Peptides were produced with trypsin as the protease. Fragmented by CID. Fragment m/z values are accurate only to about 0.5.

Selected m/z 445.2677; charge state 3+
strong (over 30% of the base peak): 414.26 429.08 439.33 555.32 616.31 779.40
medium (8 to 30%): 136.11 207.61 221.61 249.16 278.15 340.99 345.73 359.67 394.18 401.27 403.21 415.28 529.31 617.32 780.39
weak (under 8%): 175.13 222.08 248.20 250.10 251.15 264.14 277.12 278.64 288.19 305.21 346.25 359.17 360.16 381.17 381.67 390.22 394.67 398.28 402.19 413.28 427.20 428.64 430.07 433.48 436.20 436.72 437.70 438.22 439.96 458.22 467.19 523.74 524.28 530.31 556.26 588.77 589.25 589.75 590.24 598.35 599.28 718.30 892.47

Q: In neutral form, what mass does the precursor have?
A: With 1.00728 as the proton mass, (m/z − 1.00728) × 3 = 1332.781 Da.

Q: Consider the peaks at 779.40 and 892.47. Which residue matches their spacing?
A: Spacing 113.07 -> leucine or isoleucine (L/I), residue mass 113.08.

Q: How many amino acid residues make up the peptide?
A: It contains 8 residues.

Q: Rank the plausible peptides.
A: {"[TMTpro]-HIYSQLLR": "almost certain"}

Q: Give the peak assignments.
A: 136.11 Imm-Y | 175.13 y_1 | 221.61 b_1++ | 278.15 b_2++ | 288.19 y_2 | 359.67 b_3++ | 390.22 y_6++ | 394.18 b_4-H2O++ | 401.27 y_3 | 402.19 y_3 isotope | 403.21 b_4++ | 414.26 a_1 | 439.33 parent-H2O+++ | 467.19 b_5++ | 523.74 b_6++ | 529.31 y_4 | 530.31 y_4 isotope | 555.32 b_2 | 556.26 b_2 isotope | 598.35 y_5-H2O | 616.31 y_5 | 617.32 y_5 isotope | 718.30 b_3 | 779.40 y_6 | 780.39 y_6 isotope | 892.47 y_7

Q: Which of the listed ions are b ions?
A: b1, b2, b3, b4, b5 and b6.

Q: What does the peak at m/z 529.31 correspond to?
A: At m/z 529.31 the ion is y_4, which denotes the last 4 residues (QLLR), charge 1+.